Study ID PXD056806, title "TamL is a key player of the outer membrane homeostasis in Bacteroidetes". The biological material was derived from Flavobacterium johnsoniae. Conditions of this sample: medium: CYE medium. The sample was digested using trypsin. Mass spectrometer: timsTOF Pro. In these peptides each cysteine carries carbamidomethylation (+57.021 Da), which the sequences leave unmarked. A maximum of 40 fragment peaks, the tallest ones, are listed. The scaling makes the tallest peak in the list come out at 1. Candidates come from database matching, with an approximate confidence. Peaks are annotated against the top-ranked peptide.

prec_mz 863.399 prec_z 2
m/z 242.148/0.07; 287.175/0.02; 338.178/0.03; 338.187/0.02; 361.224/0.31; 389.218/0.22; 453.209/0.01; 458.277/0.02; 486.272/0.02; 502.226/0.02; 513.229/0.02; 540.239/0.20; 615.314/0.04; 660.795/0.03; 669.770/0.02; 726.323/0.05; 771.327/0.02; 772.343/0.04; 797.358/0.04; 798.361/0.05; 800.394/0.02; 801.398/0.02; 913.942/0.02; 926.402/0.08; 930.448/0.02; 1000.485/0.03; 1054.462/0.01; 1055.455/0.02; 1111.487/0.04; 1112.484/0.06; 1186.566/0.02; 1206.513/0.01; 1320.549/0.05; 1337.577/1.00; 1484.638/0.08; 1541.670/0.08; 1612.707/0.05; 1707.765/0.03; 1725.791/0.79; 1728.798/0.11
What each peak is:
  1337.577 y11
  1725.791 parent
  361.224 a4
  389.218 b4
  540.239 y4
  926.402 y7
  1541.670 y13
  1484.638 y12
  242.148 b3
  1612.707 y14
  726.323 y5
  1320.549 y11-NH3
  797.358 y6
  1111.487 y9
  615.314 b6
  1000.485 b10
  486.272 b5
  800.394 b8
  338.187 y2
  771.327 y13++
  458.277 a5
  1186.566 b11
  1054.462 y8
  453.209 y3
Proposed sequence: IAGFPEGQEAWSDYR, 0.99
Modifications: none
Elemental formula: C78H108N20O25
Calculated monoisotopic mass: 1724.7794 Da
Share of listed intensity explained: 86%
Backbone bonds with an ion: 13 of 14
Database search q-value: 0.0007
Protein match: Susd and RagB outer membrane lipoprotein (SAMN05444388_10227, A0A1M5IBB6)
Position in protein: 444-458
Organism: Flavobacterium johnsoniae
Peptide ends: one end was not made by the enzyme
Order taken from the database: Y14-R15